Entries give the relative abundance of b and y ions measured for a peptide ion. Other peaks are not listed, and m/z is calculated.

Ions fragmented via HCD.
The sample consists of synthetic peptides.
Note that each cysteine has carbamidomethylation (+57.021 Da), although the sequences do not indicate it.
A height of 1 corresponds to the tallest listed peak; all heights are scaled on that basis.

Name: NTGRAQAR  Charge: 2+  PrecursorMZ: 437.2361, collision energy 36
175.1190:1.00 [y1]
216.0979:0.19 [b2]
246.1561:0.22 [y2]
329.6908:0.13 [y6(2+)]
374.2146:0.25 [y3]
380.2146:0.14 [y7(2+)]
429.2205:0.39 [b4]
445.2518:0.68 [y4]
500.2576:0.05 [b5]
601.3528:0.04 [y5]
628.3162:0.14 [b6]
699.3533:0.15 [b7]

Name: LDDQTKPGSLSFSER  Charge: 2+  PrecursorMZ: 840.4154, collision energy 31
175.1190:0.03 [y1]
229.1183:0.04 [b2]
304.1616:0.01 [y2]
344.1452:0.04 [b3]
391.1936:0.01 [y3]
472.2038:0.06 [b4]
490.2458:0.02 [y9(2+)]
538.2620:0.01 [y4]
554.2933:0.05 [y10(2+)]
573.2515:0.08 [b5]
604.8171:0.01 [y11(2+)]
625.2940:0.04 [y5]
668.8464:0.02 [y12(2+)]
701.3464:0.02 [b6]
726.3599:0.09 [y13(2+)]
738.3781:0.02 [y6]
783.8734:0.03 [y14(2+)]
798.3992:0.01 [b7]
825.4101:0.02 [y7]
882.4316:0.05 [y8]
979.4843:1.00 [y9]
1107.5793:0.10 [y10]
1208.6270:0.08 [y11]
1505.7118:0.01 [b14]

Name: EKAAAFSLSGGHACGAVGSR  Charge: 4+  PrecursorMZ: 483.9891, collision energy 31
175.1190:0.05 [y1]
209.6241:0.01 [y4(2+)]
258.1448:0.03 [b2]
262.1510:0.01 [y2]
319.1725:0.13 [y3]
329.1819:0.03 [b3]
372.5052:0.01 [y12(3+)]
400.2191:0.02 [b4]
418.2408:0.09 [y4]
453.2400:0.09 [b9(2+)]
457.7167:0.14 [y9(2+)]
471.2562:0.05 [b5]
486.2274:0.08 [y10(2+)]
489.2780:0.03 [y5]
514.7382:0.29 [y11(2+)]
546.2994:0.09 [y6]
558.2542:1.00 [y12(2+)]
614.7962:0.22 [y13(2+)]
618.3246:0.04 [b6]
658.3122:0.12 [y14(2+)]
705.3566:0.09 [b7]
706.3301:0.19 [y7]
758.3541:0.01 [b16(2+)]
777.3672:0.16 [y8]
818.4407:0.01 [b8]
914.4261:0.01 [y9]
1028.4690:0.01 [y11]
1115.5011:0.01 [y12]

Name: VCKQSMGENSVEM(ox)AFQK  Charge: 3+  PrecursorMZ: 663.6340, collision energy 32
147.1128:0.25 [y1]
247.1421:0.01 [y4(2+)]
260.1064:0.27 [b2]
275.1714:0.20 [y2]
367.6698:0.02 [b6(2+)]
385.1811:0.03 [y6(2+)]
388.2013:0.03 [b3]
422.2398:0.21 [y3]
434.7153:0.05 [y7(2+)]
460.7019:0.06 [b8(2+)]
478.2313:0.02 [y8(2+)]
493.2769:0.20 [y4]
516.2599:0.09 [b4]
517.7233:0.09 [b9(2+)]
561.2393:0.15 [b10(2+)]
603.2919:0.06 [b5]
610.7736:0.02 [b11(2+)]
640.3123:0.25 [y5]
734.3324:0.14 [b6]
769.3549:1.00 [y6]
865.3978:0.17 [y15(2+)]
868.4233:0.36 [y7]
920.3964:0.16 [b8]
945.4131:0.13 [y16(2+)]
955.4553:0.29 [y8]
1034.4393:0.06 [b9]
1069.4983:0.13 [y9]
1121.4714:0.03 [b10]
1255.5624:0.06 [y11]

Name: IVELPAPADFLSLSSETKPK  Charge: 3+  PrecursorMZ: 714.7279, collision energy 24
147.1128:0.01 [y1]
213.1598:0.23 [b2]
244.1656:0.03 [y2]
342.2024:0.33 [b3]
372.2605:0.01 [y3]
445.2531:0.01 [y8(2+)]
455.2864:0.08 [b4]
473.3082:0.01 [y4]
488.7691:0.01 [y9(2+)]
552.3392:0.01 [b5]
602.3508:0.01 [y5]
618.8453:0.01 [y11(2+)]
623.3763:0.01 [b6]
676.3588:0.01 [y12(2+)]
689.3828:0.01 [y6]
711.8774:0.01 [y13(2+)]
760.4037:0.16 [y14(2+)]
776.4149:0.01 [y7]
795.9223:0.03 [y15(2+)]
844.4487:1.00 [y16(2+)]
889.4989:0.01 [y8]
900.9907:0.13 [y17(2+)]
965.5120:0.26 [y18(2+)]
976.5309:0.02 [y9]
1015.0463:0.03 [y19(2+)]
1053.5615:0.01 [b10]
1089.6150:0.01 [y10]
1236.6835:0.01 [y11]
1351.7103:0.01 [y12]
1422.7474:0.01 [y13]
1519.8003:0.02 [y14]
1590.8374:0.01 [y15]
1687.8901:0.01 [y16]

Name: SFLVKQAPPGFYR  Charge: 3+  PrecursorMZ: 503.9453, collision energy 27
175.1190:0.02 [y1]
235.1077:0.22 [b2]
320.1661:0.10 [y5(2+)]
338.1823:0.02 [y2]
348.1918:0.14 [b3]
352.2105:0.02 [b6(2+)]
368.6925:0.57 [y6(2+)]
387.7291:0.03 [b7(2+)]
436.2554:0.03 [b8(2+)]
447.2602:0.07 [b4]
484.7818:0.01 [b9(2+)]
485.2507:0.03 [y3]
532.2878:0.15 [y9(2+)]
542.2722:0.15 [y4]
575.3552:0.02 [b5]
581.8220:0.10 [y10(2+)]
638.3641:0.25 [y11(2+)]
639.3250:1.00 [y5]
703.4138:0.06 [b6]
711.8983:0.01 [y12(2+)]
736.3777:0.34 [y6]
774.4509:0.35 [b7]
807.4148:0.09 [y7]
871.5036:0.01 [b8]
935.4734:0.09 [y8]
1063.5684:0.01 [y9]